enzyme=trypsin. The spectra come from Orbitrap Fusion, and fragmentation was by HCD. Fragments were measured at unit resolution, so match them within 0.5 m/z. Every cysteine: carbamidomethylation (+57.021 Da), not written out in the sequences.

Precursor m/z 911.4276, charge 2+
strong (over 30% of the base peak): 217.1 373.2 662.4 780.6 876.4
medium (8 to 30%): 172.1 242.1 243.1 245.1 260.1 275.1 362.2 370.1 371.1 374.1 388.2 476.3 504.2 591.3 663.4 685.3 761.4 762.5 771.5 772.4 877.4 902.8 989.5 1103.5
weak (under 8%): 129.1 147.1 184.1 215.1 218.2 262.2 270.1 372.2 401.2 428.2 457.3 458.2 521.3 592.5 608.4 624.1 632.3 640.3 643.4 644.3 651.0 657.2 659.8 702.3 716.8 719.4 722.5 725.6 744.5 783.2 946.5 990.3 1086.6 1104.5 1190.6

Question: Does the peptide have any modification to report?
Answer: None to report.

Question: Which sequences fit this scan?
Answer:
1. MIQMQSNLDVADNSGAK (prob. 99%)

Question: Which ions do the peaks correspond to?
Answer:
147.1: y1 +K
218.2: y2 +A
275.1: y3 +G
362.2: y4 +S
476.3: y5 +N
591.3: y6 +D
662.4: y7 +A
761.4: y8 +V
876.4: y9 +D
989.5: y10 +L
1103.5: y11 +N
1190.6: y12 +S
659.8: y13^2 +Q
725.6: y14^2 +M
245.1: b2 +MI
373.2: b3 +Q
504.2: b4 +M
632.3: b5 +Q
719.4: b6 +S
946.5: b8 +NL
129.1: y1-H2O
458.2: y5-H2O
644.3: y7-H2O
744.5: y8-NH3
1086.6: y11-NH3
780.6: y15-H2O^2
702.3: b6-NH3
217.1: a2
374.1: b3 M+1
663.4: y7 M+1
762.5: y8 M+1
877.4: y9 M+1
990.3: y10 M+1
1104.5: y11 M+1

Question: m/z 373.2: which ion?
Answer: The peak at m/z 373.2 is the ion b3, which here means the first 3 residues (MIQ), charge 1+.